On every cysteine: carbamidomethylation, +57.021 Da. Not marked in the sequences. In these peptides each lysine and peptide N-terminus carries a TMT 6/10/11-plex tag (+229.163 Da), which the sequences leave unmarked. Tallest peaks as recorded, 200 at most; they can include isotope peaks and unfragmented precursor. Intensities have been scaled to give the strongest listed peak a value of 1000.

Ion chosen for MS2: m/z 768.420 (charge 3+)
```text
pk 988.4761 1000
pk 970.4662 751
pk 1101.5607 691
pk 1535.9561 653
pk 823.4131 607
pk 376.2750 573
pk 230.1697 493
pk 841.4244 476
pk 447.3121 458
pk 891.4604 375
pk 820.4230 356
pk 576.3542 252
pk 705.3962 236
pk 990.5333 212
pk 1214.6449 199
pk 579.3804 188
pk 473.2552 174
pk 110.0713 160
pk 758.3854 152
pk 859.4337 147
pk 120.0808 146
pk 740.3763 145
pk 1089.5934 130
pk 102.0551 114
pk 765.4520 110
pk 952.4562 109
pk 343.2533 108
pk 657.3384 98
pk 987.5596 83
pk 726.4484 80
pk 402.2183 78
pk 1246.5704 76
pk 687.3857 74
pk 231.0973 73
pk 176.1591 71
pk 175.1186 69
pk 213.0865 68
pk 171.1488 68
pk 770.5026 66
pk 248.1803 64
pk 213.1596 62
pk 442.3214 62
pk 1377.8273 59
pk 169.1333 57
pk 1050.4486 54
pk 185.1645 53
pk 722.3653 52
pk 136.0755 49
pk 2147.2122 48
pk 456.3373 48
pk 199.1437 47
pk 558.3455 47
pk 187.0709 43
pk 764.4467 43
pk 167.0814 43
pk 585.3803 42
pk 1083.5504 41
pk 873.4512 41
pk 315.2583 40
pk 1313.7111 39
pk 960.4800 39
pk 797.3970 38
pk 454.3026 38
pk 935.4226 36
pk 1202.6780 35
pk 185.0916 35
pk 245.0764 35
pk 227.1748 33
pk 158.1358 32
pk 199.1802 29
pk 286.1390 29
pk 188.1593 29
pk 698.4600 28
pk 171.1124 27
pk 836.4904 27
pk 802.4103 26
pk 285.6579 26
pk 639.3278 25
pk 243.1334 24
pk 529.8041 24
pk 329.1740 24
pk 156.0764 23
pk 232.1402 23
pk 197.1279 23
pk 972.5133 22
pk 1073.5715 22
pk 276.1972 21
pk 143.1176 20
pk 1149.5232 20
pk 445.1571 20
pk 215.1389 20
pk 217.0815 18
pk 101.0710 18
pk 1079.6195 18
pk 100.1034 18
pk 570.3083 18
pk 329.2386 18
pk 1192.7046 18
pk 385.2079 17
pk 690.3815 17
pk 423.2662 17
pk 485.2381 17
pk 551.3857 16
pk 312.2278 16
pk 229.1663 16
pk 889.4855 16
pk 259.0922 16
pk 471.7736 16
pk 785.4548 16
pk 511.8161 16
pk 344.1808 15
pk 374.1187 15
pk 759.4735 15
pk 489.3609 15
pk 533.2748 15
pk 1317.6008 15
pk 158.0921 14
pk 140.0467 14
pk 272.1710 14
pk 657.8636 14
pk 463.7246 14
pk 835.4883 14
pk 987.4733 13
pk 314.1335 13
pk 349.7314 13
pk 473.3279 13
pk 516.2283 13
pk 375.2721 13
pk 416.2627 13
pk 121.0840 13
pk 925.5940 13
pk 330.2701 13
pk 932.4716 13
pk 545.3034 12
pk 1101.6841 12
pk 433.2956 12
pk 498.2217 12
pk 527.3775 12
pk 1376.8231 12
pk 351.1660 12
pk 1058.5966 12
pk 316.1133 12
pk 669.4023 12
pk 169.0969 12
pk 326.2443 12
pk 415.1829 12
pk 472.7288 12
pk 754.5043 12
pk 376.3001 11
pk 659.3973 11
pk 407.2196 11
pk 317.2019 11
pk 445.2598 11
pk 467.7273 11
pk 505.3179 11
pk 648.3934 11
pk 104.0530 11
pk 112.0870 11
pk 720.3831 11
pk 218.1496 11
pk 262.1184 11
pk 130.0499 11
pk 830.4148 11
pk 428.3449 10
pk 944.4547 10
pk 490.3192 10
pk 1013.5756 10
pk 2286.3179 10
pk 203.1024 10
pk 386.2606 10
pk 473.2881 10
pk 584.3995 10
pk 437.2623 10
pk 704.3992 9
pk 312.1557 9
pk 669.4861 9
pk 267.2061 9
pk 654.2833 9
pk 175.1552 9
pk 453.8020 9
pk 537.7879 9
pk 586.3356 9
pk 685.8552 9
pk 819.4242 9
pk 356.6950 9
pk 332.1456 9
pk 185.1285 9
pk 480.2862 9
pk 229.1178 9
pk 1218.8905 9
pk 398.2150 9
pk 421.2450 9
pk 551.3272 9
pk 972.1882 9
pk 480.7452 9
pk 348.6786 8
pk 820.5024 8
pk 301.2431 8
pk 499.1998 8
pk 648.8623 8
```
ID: GDAPSTTEIIVVADEEAK
How sure: almost certain, 99%
Mods: only the fixed ones | Chemical formula: C94[13C]8H169N21[15N]2O36 | Cleavages seen: 16 of 17 | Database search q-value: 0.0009 | From protein: FERM adjacent domain-containing protein (NEMVEDRAFT_v1g171267, A7SJJ2) | Residues: 40-57 | Precursor neutral mass: 2302.238 Da | Order not fixed by the main ion series: G1-D2
Peak identities: y1+ at 376.2750; y2+ at 447.3121; y3+ at 576.3542; y4+ at 705.3962; y5+ at 820.4230; y6+ at 891.4604; y7+ at 990.5333; y8+ at 1089.5934; y8++ at 545.3034; y9+ at 1202.6780; b2+ at 402.2183; b3+ at 473.2552; b4+ at 570.3083; b5+ at 657.3384; b6+ at 758.3854; b7+ at 859.4337; b8+ at 988.4761; b9+ at 1101.5607; b10+ at 1214.6449; b11+ at 1313.7111; y3-H2O+ at 558.3455; y4-H2O+ at 687.3857; y5-H2O+ at 802.4103; y6-H2O+ at 873.4512; y7-H2O+ at 972.5133; b5-H2O+ at 639.3278; b6-H2O+ at 740.3763; b7-H2O+ at 841.4244; b8-H2O+ at 970.4662; b9-H2O+ at 1083.5504; a3+ at 445.2598; a8+ at 960.4800; a9+ at 1073.5715; VA-CO internal at 143.1176; PS-H2O internal at 167.0814; AP internal at 169.0969; VA internal at 171.1124; VV-CO internal at 171.1488; PS internal at 185.0916; IV-CO internal at 185.1645; DA internal at 187.0709; VV internal at 199.1437; II-CO internal at 199.1802; TT internal at 203.1024; TE-H2O internal at 213.0865; IV internal at 213.1596; EI-CO internal at 215.1389; DE-CO internal at 217.0815; II internal at 227.1748; TE internal at 231.0973; EI internal at 243.1334; DE internal at 245.0764; EE internal at 259.0922; PST internal at 286.1390; IVV internal at 312.2278; TTE-H2O internal at 314.1335; ADE internal at 316.1133; IIV internal at 326.2443; TTE internal at 332.1456; TEI internal at 344.1808; DEE internal at 374.1187; VVAD internal at 385.2079; VADE internal at 415.1829; ADEE internal at 445.1571; PSTTE internal at 516.2283; E immonium at 102.0551; intact tag at 230.1697

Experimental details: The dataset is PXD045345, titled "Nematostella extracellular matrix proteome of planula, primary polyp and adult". Species of origin: Nematostella vectensis. Recorded for this sample: material: decellularized mesoglea (extracellular matrix). The peptides result from digestion with trypsin. Data were collected on Q Exactive.